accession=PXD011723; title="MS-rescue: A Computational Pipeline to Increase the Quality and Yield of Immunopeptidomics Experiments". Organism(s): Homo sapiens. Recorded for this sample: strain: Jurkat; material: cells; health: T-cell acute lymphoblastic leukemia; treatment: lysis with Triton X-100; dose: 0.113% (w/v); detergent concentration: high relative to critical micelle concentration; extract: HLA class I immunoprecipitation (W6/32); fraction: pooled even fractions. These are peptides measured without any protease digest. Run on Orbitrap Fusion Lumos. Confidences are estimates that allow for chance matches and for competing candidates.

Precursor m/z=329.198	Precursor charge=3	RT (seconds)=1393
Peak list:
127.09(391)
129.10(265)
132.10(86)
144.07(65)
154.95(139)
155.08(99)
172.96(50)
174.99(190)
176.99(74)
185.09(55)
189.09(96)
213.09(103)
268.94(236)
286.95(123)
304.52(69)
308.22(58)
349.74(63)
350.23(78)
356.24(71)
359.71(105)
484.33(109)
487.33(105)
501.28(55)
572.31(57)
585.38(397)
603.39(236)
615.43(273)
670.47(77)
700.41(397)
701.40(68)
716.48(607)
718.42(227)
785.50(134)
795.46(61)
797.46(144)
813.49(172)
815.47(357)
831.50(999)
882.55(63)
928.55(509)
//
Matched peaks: 132.10 -> y1, 487.33 -> y4, 615.43 -> y5, 308.22 -> y5++, 716.48 -> y6, 831.50 -> y7, 928.55 -> y8, 155.08 -> b2, 349.74 -> y6-H2O++, 350.23 -> y6-NH3++, 813.49 -> y7-H2O, 127.09 -> a2, 185.09 -> int. PD-CO, 213.09 -> int. PD, 356.24 -> int. KRA, 484.33 -> int. KRAK, 501.28 -> int. DTKR
Top candidate: GPDTKRAKL
Conf.: secure, 99%
Close rivals: nothing close
Modifications: none; Elemental formula: C42H76N14O13; Monoisotopic mass: 984.5716 Da; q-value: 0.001